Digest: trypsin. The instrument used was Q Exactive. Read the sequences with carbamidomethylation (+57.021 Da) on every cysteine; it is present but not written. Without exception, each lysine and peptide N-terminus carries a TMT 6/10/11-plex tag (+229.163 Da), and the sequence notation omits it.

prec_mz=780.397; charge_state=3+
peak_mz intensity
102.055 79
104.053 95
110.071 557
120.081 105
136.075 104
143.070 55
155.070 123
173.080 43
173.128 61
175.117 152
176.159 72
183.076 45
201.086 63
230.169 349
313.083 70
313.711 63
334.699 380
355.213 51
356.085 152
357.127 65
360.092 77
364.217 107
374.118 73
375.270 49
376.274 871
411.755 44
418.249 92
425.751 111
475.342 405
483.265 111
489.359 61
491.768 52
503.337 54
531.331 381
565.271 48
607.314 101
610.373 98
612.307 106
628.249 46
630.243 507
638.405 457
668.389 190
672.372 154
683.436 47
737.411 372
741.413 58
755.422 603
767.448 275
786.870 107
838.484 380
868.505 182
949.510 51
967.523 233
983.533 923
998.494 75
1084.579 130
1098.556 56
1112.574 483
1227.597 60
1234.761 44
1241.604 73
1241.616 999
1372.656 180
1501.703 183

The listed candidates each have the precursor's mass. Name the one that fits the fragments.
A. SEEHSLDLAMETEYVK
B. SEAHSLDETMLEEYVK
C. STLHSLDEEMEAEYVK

The answer is STLHSLDEEMEAEYVK, option C. Matching b and y ions: 6 for A, 5 for B and 20 for C.

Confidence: very strong, 99%
Fragment assignments:
y1 376.274
y2 475.342
y3 638.405
y4 767.448
y5 838.484
y6 967.523
y7 1098.556
y8 1227.597
b2 418.249
b3 531.331
b4 668.389
b4(2+) 334.699
b5 755.422
b6 868.505
b7 983.533
b8 1112.574
b9 1241.616
b10 1372.656
b11 1501.703
b12(2+) 786.870
y6-18 949.510
b5-18 737.411
b6-18(2+) 425.751
b7-18(2+) 483.265
b9-18(2+) 612.307
a3 503.337
a8 1084.579
internal-EA-18 183.076
internal-EA 201.086
internal-DEE 374.118
immonium E 102.055
immonium M 104.053
immonium H 110.071
immonium Y 136.075
tag ion 230.169